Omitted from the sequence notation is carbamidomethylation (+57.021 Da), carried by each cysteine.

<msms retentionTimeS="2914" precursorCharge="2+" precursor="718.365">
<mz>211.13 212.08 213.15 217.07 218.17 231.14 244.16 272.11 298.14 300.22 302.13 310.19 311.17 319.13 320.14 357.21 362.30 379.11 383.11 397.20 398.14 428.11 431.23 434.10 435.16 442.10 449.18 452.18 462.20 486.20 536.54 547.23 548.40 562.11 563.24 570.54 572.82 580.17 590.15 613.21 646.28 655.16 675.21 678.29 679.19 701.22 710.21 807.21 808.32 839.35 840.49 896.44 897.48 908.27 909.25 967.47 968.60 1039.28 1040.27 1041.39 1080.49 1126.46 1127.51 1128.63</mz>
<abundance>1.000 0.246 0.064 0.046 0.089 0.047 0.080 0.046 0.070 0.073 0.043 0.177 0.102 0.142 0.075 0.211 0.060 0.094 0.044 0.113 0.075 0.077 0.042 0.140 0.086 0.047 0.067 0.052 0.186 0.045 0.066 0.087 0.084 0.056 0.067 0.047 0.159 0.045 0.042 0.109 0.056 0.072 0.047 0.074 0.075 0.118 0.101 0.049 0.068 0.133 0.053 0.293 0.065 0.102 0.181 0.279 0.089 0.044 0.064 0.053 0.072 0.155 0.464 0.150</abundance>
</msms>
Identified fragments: 218.17 (y2 +AK), 319.13 (y3 +T), 434.10 (y4 +N(deam)), 547.23 (y5 +L), 678.29 (y6 +M), 908.27 (y8 +TE), 1126.46 (y10 +SM), 613.21 (y11²⁺ +V), 211.13 (b2 +PL), 310.19 (b3 +V), 397.20 (b4 +S), 302.13 (y3-NH3), 379.11 (b4-H2O)
Matches: {"PLVSMTEMLN(deam)TAK": "98%"}
Modifications: deamidation on N10 | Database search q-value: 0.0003 | Residues the ladder does not order: P1-L2, T6-E7, A12-K13

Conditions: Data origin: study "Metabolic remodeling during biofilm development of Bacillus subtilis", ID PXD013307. The sample was sourced from Bacillus subtilis subsp. subtilis NCIB 3610 = ATCC 6051 = DSM 10. Experimental condition: strain: NCIB 3610; material: pellicle biofilm cells; time: 28 h. Cleavage enzyme: trypsin. How were the ions fragmented? By HCD. The fragment scans are low resolution (about ±0.5 m/z).